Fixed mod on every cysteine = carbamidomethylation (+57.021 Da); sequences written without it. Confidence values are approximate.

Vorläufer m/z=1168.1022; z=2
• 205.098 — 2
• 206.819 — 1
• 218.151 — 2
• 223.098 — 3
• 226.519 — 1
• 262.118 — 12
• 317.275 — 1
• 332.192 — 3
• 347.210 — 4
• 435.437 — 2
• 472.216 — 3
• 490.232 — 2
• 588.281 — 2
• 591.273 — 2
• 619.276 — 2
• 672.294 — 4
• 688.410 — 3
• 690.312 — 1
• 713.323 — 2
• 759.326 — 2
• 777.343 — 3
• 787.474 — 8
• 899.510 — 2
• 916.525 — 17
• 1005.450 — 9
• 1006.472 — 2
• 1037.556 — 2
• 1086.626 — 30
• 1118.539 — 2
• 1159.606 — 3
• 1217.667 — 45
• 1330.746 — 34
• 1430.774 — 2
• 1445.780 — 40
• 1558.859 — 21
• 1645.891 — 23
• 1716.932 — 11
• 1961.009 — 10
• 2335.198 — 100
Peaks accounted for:
y2	218.151
y3	332.192
y6	688.410
y7	787.474
y8	916.525
y10	1086.626
y11	1217.667
y12	1330.746
y13	1445.780
y14	1558.859
y15	1645.891
y16	1716.932
y18	1961.009
y19²⁺	1037.556
b2	205.098
b3	262.118
b5	490.232
b6	619.276
b7	690.312
b8	777.343
b10	1005.450
b11	1118.539
y8-NH3	899.510
b5-H2O	472.216
b7-H2O	672.294
b8-H2O	759.326
a6	591.273
p-NH3²⁺	1159.606
p	2335.198
ID: GFGLDEASLDIMGIEVSRLNAK 0.99
Modifications: none; Elemental formula: C101H167N27O34S; Monoisotopic mass: 2334.1889 Da; Explained intensity: 95%; Species: Nitrososphaera viennensis; Precursor neutral mass: 2334.190 Da; Order taken from the database: G1-F2, G13-I14, S17-L19, A21-K22

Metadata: Sample organism: Nitrososphaera viennensis EN76. Cleaved with trypsin. The mass spectrometer was Q Exactive Plus. Where isotope peaks gave a fragment's charge, it was converted to its singly charged m/z.